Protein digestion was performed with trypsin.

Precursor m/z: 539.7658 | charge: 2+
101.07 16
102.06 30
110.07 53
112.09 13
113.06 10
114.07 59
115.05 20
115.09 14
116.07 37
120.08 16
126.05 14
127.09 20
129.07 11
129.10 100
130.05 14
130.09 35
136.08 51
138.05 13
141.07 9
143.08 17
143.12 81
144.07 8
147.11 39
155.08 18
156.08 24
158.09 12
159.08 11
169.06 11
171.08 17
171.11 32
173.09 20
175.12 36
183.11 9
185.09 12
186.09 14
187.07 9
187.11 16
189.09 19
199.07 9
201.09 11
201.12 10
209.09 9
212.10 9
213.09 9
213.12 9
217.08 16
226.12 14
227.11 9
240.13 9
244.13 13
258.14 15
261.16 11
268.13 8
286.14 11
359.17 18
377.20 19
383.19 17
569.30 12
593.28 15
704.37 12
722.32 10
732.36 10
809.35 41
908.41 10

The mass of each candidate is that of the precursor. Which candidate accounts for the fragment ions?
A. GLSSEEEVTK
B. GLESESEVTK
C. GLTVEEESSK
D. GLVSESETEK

Choice D (GLVSESETEK).

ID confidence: confident, 99%
Interpreted peaks: 129.10 [y1-H2O], 143.12 [a2], 809.35 [y7], 147.11 [y1], 130.09 [y1-NH3], 171.11 [b2], 102.06 [Imm-E], 377.20 [y3], 593.28 [y5], 258.14 [y2-H2O], 908.41 [y8], 722.32 [y6]